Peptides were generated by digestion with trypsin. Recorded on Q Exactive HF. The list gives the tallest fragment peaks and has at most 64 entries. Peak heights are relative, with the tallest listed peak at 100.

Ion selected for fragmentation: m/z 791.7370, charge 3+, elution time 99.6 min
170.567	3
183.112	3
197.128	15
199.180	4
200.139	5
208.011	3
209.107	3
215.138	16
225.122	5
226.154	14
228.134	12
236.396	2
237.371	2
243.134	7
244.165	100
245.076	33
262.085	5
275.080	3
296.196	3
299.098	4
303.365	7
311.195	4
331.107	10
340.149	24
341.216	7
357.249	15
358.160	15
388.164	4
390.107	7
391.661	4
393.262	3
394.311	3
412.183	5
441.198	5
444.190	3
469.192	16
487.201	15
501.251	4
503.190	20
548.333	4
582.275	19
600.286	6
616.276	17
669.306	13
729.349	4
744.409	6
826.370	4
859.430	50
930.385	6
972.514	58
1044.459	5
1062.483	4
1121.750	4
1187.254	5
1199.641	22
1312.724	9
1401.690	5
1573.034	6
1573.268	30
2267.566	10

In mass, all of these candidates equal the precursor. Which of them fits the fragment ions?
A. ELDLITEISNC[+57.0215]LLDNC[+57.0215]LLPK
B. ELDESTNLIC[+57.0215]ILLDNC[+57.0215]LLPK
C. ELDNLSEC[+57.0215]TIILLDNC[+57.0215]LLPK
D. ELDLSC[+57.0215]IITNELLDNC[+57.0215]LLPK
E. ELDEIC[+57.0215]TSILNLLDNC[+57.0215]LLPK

Final answer: E, ELDEIC[+57.0215]TSILNLLDNC[+57.0215]LLPK. Matched b and y fragment ions: 8 for A, 9 for B, 8 for C, 8 for D and 12 for E.

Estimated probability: 99%
Annotated peaks: {"200.139": "internal LN-CO", "215.138": "a2", "225.122": "b2-H2O", "226.154": "y2-H2O", "228.134": "internal LN", "243.134": "b2", "244.165": "y2", "245.076": "internal DE", "262.085": "internal C[+57.0215]T", "275.080": "internal NC[+57.0215]", "340.149": "b3-H2O", "341.216": "internal ILN", "357.249": "y3", "358.160": "b3", "388.164": "internal NC[+57.0215]L", "390.107": "internal DNC[+57.0215]", "469.192": "b4-H2O", "487.201": "b4", "503.190": "internal LDNC[+57.0215]", "582.275": "b5-H2O", "600.286": "b5", "744.409": "y6", "859.430": "y7", "930.385": "b8-H2O", "972.514": "y8", "1199.641": "y10", "1312.724": "y11", "1401.690": "b12"}